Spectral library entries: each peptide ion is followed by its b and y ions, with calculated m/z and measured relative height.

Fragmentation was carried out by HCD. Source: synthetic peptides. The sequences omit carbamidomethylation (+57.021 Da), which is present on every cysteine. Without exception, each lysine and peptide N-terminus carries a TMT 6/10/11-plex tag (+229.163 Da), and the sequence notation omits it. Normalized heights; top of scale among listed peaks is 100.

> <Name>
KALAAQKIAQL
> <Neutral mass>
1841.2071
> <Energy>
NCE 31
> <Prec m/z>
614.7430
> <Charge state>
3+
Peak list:
260.1605|24.1% = y2
294.2177|10.3% = b1++
329.7362|24.1% = b2++
331.1976|10.3% = y3
386.2783|100.0% = b3++
421.7968|58.6% = b4++
457.3154|44.8% = b5++
521.3447|41.4% = b6++
699.9736|65.5% = b7++
756.5157|37.9% = b8++
792.0342|48.3% = b9++
801.5396|24.1% = y5
856.0635|6.9% = b10++
929.5981|17.2% = y6
1000.6353|17.2% = y7
1071.6724|20.7% = y8

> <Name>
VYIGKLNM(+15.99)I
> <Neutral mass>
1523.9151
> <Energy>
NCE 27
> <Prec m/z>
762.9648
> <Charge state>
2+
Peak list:
329.2386|100.0% = b1
492.3019|42.8% = b2
510.3363|28.6% = b5++
566.8784|42.8% = b6++
605.3860|42.8% = b3
623.8998|57.1% = b7++
697.4175|71.4% = b8++
920.5436|57.1% = y6
1033.6277|28.6% = y7
1196.6910|57.1% = y8

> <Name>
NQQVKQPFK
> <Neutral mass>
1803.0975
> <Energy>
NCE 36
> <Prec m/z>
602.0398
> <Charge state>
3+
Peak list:
344.2131|18.0% = b1
376.2757|48.0% = y1
472.2717|12.0% = b2
523.3442|10.0% = y2
528.8319|40.0% = b5++
553.3604|22.0% = y5++
592.8612|100.0% = b6++
600.3303|23.0% = b3
620.3969|87.0% = y3
666.9238|15.0% = y7++
699.3987|18.0% = b4
714.9218|14.0% = b8++
730.9531|15.0% = y8++
748.4555|20.0% = y4
1105.7134|6.0% = y5
1184.7152|6.0% = b6

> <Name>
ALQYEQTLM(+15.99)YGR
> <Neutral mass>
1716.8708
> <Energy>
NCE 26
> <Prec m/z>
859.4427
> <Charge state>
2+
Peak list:
175.1190|33.0% = y1
232.1404|23.0% = y2
301.2073|100.0% = b1
395.2037|21.0% = y3
414.2914|97.0% = b2
542.2391|16.0% = y4
542.3500|95.0% = b3
705.4133|35.0% = b4
834.4559|82.0% = b5
884.4294|29.0% = y7
962.5145|42.0% = b6
1013.4720|28.0% = y8
1063.5621|36.0% = b7
1176.5354|62.0% = y9
1304.5940|47.0% = y10
1323.6816|39.0% = b9
1417.6780|44.0% = y11
1543.7664|19.0% = b11

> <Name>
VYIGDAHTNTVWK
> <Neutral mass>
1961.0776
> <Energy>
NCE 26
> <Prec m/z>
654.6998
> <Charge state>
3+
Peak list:
376.2757|33.3% = y1
493.2689|41.7% = b7++
543.7927|50.0% = b8++
557.8140|8.3% = y7++
562.3550|100.0% = y2
593.3325|66.7% = y8++
600.8141|25.0% = b9++
651.3380|41.7% = b10++
661.4235|33.3% = y3
700.8722|33.3% = b11++
762.4711|16.7% = y4
777.4344|50.0% = b5
848.4716|16.7% = b6
876.5141|16.7% = y5
977.5618|16.7% = y6

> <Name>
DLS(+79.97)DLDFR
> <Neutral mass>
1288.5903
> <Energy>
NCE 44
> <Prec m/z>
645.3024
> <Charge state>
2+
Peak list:
175.1190|26.0% = y1
322.1874|100.0% = y2
345.1971|22.0% = b1
437.2143|1.0% = y3
458.2812|5.0% = b2
550.2984|8.0% = y4